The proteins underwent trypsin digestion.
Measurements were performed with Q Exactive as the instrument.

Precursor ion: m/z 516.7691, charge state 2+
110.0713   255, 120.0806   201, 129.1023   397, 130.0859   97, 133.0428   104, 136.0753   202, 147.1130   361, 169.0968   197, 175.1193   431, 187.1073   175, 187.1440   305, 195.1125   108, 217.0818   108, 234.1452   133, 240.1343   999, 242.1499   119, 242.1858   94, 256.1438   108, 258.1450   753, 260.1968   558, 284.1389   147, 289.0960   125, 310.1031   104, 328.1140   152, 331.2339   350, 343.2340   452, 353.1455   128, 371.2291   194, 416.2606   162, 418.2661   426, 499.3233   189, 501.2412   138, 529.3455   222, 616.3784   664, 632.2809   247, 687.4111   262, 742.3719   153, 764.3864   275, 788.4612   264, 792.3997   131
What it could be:
* EDTASLQIR | very high
Modifications: none
Formula: C42H73N13O17
Explained intensity: 22%
Measured neutral mass: 1031.524 Da
Order taken from the database: E1-D2, Q7-I8
Fragment assignments:
| m/z | ion |
|---|---|
| 175.1193 | y1 |
| 416.2606 | y3 |
| 529.3455 | y4 |
| 616.3784 | y5 |
| 687.4111 | y6 |
| 788.4612 | y7 |
| 328.1140 | b3-H2O |
| 217.0818 | a2 |